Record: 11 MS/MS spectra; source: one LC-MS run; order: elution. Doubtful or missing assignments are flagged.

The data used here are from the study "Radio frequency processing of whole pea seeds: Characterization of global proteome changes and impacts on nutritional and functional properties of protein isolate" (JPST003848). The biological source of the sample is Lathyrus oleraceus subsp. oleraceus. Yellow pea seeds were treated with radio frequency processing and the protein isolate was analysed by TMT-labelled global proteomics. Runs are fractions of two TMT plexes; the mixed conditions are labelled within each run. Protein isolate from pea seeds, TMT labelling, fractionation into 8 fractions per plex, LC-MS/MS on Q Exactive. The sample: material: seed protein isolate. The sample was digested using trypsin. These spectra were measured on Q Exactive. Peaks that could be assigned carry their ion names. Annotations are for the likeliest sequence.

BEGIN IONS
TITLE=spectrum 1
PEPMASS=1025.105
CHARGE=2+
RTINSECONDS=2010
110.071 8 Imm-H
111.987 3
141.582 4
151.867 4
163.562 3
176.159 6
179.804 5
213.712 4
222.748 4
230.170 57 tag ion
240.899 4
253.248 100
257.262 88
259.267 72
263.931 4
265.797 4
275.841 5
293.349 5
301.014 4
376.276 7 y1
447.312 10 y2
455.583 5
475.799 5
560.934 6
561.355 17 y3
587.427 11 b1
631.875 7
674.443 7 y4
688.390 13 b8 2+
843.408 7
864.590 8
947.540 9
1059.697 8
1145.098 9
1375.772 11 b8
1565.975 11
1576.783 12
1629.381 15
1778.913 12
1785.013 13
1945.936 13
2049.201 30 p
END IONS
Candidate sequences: {"(+229.16)-K(+229.16)SSISYHNINAK(+229.16)": 0.90}
Calculated monoisotopic mass: 2048.1987 Da | Intensity explained: 27%

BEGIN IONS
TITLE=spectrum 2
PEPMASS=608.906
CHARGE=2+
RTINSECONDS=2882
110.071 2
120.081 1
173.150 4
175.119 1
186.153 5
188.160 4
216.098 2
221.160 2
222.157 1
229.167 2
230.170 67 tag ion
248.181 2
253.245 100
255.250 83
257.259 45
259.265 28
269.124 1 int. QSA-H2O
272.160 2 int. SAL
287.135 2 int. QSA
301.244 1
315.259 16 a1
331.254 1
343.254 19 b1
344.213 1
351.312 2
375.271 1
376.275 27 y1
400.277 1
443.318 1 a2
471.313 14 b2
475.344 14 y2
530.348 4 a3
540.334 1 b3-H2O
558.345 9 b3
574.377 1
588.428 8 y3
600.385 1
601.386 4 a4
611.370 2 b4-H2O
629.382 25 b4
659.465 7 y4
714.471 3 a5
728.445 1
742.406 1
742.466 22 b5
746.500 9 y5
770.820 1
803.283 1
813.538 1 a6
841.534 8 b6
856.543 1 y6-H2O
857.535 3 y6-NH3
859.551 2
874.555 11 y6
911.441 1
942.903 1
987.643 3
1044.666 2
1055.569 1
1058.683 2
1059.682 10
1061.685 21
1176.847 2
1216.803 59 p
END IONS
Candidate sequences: {"(+229.16)-LQSALVK(+229.16)": 0.99}
Calculated monoisotopic mass: 1215.7957 Da | Intensity explained: 50%

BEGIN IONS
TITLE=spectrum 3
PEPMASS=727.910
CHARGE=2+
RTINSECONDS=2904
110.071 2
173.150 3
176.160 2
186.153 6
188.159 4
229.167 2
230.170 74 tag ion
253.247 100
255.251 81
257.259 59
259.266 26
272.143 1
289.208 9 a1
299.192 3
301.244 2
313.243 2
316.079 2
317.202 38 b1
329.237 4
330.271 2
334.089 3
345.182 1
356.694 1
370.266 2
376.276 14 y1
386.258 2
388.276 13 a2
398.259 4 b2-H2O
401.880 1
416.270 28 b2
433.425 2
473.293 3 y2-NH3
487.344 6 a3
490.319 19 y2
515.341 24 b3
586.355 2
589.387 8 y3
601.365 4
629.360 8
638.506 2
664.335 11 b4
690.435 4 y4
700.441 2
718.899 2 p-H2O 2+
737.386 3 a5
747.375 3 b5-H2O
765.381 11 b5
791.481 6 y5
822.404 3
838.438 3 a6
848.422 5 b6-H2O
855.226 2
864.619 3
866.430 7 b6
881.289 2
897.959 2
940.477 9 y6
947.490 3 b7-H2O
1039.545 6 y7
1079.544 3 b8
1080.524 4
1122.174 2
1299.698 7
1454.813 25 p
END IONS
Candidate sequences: {"[+229.1629]-SVVC[+45.9877]TTVNK[+229.1629]": 0.90}

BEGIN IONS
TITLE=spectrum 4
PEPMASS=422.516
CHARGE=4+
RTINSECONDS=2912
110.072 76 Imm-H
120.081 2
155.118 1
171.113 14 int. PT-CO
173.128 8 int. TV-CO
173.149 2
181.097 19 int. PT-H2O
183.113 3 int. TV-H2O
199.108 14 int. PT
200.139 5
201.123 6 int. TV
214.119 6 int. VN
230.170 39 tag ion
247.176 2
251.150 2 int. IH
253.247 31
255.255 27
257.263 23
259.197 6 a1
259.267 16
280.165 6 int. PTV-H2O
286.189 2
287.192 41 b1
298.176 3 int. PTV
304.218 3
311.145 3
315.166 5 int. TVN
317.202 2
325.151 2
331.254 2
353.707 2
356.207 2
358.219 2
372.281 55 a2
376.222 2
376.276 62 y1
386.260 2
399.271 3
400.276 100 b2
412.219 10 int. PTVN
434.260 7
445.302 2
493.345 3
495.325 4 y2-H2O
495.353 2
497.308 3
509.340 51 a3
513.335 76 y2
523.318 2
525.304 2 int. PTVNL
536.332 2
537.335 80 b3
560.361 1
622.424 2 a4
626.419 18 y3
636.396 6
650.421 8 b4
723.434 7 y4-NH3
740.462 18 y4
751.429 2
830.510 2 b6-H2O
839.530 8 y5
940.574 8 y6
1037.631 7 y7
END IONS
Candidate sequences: {"(+229.16)-GIHIPTVNLHK(+229.16)": 0.99}
Calculated monoisotopic mass: 1686.0347 Da | Intensity explained: 82%

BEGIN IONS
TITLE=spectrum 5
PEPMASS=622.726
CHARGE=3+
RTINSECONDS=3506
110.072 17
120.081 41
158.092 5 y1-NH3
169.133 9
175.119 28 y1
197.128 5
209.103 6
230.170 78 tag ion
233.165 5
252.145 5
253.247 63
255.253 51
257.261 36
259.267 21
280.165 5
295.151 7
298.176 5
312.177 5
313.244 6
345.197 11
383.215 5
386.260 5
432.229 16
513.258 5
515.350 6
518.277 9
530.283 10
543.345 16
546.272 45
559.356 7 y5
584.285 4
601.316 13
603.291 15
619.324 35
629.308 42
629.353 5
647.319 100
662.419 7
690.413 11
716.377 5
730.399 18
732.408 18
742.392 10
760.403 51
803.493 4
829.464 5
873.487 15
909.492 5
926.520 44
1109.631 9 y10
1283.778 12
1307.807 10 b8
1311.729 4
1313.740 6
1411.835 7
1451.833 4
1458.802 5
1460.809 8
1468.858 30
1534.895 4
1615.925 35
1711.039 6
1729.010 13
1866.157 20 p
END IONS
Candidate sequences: {"(+229.16)-IGK(+229.16)PPQIDISALR": 0.90}
Calculated monoisotopic mass: 1865.1504 Da | Intensity explained: 14%
Likely interfering peptide: (+229.16)-DSNTLLFGQK(+229.16)PVTVFAHR/4 at m/z 622.86, with y2 312.18, y3 383.22, b2 432.23, y4 530.28, b3 546.27, y5 629.35, b4 647.32, y6 730.40, b5 760.40, y7 829.46, b6 873.49, y8 926.52, y9 1283.78, y10 1411.84, y11 1468.86, y12 1615.93, y13 1729.01

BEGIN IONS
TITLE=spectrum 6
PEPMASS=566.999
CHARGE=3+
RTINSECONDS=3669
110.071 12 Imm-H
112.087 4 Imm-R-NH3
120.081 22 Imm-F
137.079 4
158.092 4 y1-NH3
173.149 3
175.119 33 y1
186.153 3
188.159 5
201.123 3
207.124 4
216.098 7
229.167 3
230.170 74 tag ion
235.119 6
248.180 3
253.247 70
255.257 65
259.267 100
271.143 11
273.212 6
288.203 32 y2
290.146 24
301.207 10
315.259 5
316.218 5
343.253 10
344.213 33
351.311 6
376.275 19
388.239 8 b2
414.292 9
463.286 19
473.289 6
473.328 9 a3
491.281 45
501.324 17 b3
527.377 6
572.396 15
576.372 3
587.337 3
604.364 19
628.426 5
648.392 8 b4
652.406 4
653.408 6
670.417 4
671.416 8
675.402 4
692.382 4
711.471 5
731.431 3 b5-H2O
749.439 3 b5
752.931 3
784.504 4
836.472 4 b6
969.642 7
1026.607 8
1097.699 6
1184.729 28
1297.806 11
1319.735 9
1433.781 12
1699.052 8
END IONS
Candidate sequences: {"(+229.16)-TGLFTSPHLIDIR": 0.99}
Calculated monoisotopic mass: 1697.9667 Da | Intensity explained: 26%

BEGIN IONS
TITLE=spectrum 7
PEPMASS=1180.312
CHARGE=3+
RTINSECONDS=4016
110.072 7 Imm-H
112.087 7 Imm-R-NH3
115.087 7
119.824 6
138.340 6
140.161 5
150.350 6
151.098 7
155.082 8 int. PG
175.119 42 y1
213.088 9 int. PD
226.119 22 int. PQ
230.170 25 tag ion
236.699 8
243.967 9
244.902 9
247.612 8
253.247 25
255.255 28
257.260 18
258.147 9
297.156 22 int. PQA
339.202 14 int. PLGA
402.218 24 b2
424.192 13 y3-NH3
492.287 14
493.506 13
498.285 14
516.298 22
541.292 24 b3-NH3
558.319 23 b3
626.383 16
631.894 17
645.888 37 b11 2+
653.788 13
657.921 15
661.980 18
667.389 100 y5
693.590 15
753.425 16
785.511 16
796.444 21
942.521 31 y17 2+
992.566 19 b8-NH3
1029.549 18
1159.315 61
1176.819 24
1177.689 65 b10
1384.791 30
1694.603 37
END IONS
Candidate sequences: {"(+229.16)-GDRLPLGAPALMM(+15.99)SPQAVSPGLVRPDLLHER": 0.35, "(+229.16)-GDRLPLGAPALM(+15.99)MSPQAVSPGLVRPDLLHER": 0.25}

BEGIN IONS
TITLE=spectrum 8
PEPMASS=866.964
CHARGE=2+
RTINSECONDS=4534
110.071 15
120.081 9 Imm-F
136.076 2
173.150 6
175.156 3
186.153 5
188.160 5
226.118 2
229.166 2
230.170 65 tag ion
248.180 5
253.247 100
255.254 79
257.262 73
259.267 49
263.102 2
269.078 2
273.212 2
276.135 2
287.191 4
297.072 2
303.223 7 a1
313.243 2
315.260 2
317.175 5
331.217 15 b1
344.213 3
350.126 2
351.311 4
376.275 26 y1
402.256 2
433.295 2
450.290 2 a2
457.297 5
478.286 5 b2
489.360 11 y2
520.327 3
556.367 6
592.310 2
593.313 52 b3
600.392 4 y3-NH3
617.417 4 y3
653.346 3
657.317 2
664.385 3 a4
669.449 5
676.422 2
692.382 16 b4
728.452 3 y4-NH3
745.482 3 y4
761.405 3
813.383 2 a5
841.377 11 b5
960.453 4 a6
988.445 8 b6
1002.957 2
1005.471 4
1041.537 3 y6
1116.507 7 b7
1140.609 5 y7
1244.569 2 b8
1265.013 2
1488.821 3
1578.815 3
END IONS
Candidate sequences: {"[+229.1629]-TFDVC[+45.9877]FQQLK[+229.1629]": 0.90}

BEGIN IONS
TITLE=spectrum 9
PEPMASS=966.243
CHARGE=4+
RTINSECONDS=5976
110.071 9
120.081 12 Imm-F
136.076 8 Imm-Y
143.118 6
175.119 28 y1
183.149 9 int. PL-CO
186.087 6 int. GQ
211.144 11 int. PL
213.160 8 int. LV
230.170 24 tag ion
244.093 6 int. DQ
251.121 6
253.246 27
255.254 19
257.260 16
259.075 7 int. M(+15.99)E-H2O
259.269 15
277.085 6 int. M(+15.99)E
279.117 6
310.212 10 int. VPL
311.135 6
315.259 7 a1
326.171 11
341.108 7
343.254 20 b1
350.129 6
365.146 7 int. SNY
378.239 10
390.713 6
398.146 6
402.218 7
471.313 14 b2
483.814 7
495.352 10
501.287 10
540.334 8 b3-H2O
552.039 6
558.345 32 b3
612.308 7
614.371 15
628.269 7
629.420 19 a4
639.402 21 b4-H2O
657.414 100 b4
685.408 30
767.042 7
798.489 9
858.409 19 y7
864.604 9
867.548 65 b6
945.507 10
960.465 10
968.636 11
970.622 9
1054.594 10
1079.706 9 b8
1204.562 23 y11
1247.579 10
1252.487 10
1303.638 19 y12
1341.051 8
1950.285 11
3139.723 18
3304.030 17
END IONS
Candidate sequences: {"(+229.16)-IQSVPLVIGQFM(+15.99)EMVDQNNGIVGSTTGSNYYVR": 0.45, "(+229.16)-IQSVPLVIGQFMEM(+15.99)VDQNNGIVGSTTGSNYYVR": 0.45}

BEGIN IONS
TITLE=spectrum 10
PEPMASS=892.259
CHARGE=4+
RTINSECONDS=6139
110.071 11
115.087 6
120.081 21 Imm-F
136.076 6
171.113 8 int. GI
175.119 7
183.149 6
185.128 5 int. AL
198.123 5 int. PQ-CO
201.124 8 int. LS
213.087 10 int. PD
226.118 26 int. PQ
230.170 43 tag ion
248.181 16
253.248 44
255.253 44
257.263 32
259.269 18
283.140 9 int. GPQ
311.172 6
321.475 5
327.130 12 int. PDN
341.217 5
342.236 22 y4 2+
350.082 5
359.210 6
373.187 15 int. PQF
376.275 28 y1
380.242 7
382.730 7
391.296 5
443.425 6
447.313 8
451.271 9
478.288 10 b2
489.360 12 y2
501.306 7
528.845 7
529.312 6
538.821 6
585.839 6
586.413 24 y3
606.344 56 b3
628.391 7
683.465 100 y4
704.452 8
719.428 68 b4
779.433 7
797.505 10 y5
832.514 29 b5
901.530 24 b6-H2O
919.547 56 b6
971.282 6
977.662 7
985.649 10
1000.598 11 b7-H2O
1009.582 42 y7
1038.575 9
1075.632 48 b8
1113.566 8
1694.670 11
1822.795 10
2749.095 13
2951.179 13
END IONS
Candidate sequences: {"(+229.16)-FTQILSVGIGGSALGPQFVAEALAPDNPPLK(+229.16)": 0.90}
Calculated monoisotopic mass: 3564.9962 Da | Intensity explained: 64%

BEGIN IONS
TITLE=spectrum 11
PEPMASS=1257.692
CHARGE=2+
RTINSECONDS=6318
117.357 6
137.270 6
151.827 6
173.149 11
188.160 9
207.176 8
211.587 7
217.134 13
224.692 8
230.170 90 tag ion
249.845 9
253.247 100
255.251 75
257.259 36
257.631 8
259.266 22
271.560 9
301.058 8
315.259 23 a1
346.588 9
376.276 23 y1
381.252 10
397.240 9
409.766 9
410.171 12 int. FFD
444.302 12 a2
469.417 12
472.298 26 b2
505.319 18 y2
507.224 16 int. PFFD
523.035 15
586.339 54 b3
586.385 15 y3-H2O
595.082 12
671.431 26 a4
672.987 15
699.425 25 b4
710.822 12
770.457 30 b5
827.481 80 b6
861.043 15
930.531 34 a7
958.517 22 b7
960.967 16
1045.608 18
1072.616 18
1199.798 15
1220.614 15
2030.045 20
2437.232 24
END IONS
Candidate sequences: {"(+229.16)-IENLAGMIPFFDFSVVEK(+229.16)": 0.90}
Calculated monoisotopic mass: 2513.3646 Da | Intensity explained: 46%